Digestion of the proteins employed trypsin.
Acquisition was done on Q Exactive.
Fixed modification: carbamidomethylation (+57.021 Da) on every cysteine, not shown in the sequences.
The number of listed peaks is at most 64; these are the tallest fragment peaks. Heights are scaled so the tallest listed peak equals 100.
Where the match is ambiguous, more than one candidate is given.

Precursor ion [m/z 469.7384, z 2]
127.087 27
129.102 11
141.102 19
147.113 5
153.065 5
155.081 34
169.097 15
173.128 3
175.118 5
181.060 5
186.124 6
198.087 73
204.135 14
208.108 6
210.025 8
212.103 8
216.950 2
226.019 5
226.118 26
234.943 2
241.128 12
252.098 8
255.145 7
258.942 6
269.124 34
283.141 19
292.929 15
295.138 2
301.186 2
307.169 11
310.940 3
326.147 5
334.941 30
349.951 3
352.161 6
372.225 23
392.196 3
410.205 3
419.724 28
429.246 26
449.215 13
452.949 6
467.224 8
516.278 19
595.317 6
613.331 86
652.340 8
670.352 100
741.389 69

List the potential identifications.
(+43.01)-GPAGPSGPAGK, probable

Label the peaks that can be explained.
y1: 147.113
y2: 204.135
y4: 372.225
y5: 429.246
y6: 516.278
y7: 613.331
y7²⁺: 307.169
y8: 670.352
y9: 741.389
y10²⁺: 419.724
b2: 198.087
b3: 269.124
b4: 326.147
y1-H2O: 129.102
y2-H2O: 186.124
y7-H2O: 595.317
y8-H2O: 652.340
a3: 241.128
GP-CO internal: 127.087
PA-CO internal: 141.102
GP internal: 155.081
PA internal: 169.097
PAG internal: 226.118
GPAG internal: 283.141
PAGPS internal: 410.205
PAGPSG internal: 467.224

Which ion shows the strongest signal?
Ion y8 is the peak at m/z 670.352: the last 8 residues (GPSGPAGK), charge 1+.